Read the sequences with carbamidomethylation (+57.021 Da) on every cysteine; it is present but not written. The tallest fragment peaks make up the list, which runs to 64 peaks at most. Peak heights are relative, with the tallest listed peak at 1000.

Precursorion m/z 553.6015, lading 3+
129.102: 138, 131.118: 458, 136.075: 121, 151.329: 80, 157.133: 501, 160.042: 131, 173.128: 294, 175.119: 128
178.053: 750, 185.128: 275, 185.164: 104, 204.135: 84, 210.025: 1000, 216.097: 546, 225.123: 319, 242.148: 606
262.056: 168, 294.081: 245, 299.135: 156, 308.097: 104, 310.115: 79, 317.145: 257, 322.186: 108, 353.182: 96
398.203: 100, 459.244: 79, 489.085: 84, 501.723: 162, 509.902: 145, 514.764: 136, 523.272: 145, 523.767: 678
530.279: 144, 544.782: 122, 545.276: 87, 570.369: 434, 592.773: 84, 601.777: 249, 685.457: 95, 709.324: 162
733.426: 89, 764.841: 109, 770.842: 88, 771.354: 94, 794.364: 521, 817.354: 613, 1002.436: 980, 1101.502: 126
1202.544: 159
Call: IQSQTVGQGS[Formyl]DAHFR 0.85
Mods: formylation on S10; Formula: C69H107N23O25; Calculated mass: 1657.7808 Da; Precursor error: +1.1 ppm; Intensity explained: 36%; Bond coverage: 9 of 14; Order not shown by the fragments: I1-Q2, S3-Q4, G7-Q8, G9-D11
Fragment annotation: 175.119 y1, 225.123 b2-NH3, 242.148 b2, 299.135 internal SQT-H2O, 317.145 internal SQT, 322.186 y2, 459.244 y3, 501.723 y9^2, 530.279 y4, 592.773 y11-H2O^2, 601.777 y11^2, 709.324 y13^2, 764.841 y14-NH3^2, 817.354 y7, 1002.436 y9, 1101.502 y10, 1202.544 y11

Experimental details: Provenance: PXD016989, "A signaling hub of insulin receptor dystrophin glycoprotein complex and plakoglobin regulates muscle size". Sampled organism(s): Mus musculus. Anion exchange (Resource Q) peak fraction of mouse muscle plakoglobin complexes; SDS-PAGE, in-gel reduction, carbamidomethylation, trypsin digestion; C18 reverse-phase nanoLC, Q Exactive Plus, positive mode, top-10 HCD. Proteins were proteolysed with trypsin. Fragmentation: HCD.